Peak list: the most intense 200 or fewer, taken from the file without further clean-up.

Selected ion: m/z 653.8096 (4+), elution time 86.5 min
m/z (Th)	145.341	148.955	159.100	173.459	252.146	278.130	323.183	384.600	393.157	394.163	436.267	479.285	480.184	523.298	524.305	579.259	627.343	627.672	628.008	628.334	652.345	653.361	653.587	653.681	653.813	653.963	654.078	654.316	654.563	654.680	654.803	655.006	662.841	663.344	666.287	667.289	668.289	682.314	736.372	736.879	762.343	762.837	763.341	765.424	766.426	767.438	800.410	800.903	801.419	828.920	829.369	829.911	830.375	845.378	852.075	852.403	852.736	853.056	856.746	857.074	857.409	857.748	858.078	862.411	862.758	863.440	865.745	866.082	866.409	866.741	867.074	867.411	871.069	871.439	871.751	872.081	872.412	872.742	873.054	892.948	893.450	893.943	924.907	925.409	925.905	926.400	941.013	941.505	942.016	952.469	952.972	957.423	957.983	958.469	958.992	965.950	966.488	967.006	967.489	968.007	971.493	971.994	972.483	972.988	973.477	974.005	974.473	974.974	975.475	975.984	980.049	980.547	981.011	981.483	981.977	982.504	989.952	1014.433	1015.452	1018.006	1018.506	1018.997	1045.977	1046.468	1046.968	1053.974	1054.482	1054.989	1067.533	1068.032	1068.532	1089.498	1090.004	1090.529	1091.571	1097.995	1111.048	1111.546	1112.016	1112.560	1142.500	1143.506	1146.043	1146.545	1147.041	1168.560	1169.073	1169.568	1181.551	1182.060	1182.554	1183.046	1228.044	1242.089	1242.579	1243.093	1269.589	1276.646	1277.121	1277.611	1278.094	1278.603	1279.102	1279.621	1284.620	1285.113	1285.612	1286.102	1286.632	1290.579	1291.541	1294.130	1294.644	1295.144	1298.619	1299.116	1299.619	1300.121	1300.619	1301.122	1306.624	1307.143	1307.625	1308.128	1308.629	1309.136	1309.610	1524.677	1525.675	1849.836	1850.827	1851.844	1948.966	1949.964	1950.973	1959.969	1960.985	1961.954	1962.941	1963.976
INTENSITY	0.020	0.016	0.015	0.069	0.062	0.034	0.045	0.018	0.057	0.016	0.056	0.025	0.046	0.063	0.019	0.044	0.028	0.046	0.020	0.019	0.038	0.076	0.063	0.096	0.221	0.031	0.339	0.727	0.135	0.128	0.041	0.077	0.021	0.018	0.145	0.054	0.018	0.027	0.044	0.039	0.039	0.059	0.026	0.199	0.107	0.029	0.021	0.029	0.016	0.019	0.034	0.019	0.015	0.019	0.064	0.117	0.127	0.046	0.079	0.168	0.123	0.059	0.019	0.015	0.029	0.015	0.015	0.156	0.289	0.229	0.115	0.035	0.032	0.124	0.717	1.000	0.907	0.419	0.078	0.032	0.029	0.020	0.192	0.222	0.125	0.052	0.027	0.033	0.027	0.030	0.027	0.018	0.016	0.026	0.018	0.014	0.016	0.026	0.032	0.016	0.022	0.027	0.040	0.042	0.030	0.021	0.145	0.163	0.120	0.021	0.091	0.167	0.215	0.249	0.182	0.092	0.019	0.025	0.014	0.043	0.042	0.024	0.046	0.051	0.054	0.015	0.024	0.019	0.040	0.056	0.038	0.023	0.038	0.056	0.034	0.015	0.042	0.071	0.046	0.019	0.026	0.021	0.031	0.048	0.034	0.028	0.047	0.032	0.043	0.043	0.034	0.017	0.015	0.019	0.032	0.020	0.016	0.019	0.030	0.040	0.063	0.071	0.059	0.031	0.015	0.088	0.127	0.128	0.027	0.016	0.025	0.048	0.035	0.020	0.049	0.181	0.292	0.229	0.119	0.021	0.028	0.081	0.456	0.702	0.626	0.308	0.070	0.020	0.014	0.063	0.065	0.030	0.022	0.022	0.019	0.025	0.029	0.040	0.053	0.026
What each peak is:
252.146,c2
278.130,z2
323.183,c3
393.157,z3
394.163,z3+H
436.267,c4
480.184,z4
523.298,c5
524.305,c5 iso1
579.259,z5
653.813,parent++++
662.841,c12++
663.344,c12++ iso1
666.287,z6
667.289,z6 iso1
668.289,z6 iso2
682.314,y6
736.372,c13++
736.879,c13++ iso1
762.343,z13++
765.424,c7
766.426,c7 iso1
800.410,c14++
828.920,c15++
829.369,z7
830.375,z7 iso1
845.378,y7
892.948,c16++
893.450,c16++ iso1
924.907,z16++
925.409,z16++ iso1
925.905,z16++ iso2
926.400,z16++ iso3
957.423,z8
974.473,c17++
974.974,c17++ iso1
975.475,c17++ iso2
975.984,c17++ iso3
1014.433,z9
1018.006,c18++
1018.506,c18++ iso1
1045.977,z18++
1067.533,c19++
1068.032,c19++ iso1
1068.532,c19++ iso2
1089.498,z19++
1090.004,z19++ iso1
1111.048,c20++
1111.546,c20++ iso1
1142.500,z10
1143.506,z10+H
1146.043,z20++
1146.545,z20++ iso1
1147.041,z20++ iso2
1168.560,c21++
1181.551,z21++
1182.060,z21++ iso1
1182.554,z21++ iso2
1183.046,z21++ iso3
1242.089,c22++
1242.579,c22++ iso1
1290.579,z11+H
1306.624,parent++
1524.677,z13+H
1525.675,z13+H iso1
Best match: HPALSEINPNHPFQGQYSVSDM(ox)K, secure, 99%
PTMs: oxidation on M22
Precursor error: -1.2 ppm
Intensity explained: 21%
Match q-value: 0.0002
Source protein: Late secretory pathway protein AVL9 homolog (Avl9, Q80U56)
Location: 555-577
Taxon: Mus musculus
Neutral mass: 2611.209 Da
Stretches of unproven order: H1-P2, E6-I7, N8-N10, H11-P12

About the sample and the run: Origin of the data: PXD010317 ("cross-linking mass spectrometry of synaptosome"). The sample comes from Mus musculus. The digesting enzyme was trypsin. These are ETD spectra acquired on LTQ Orbitrap Elite.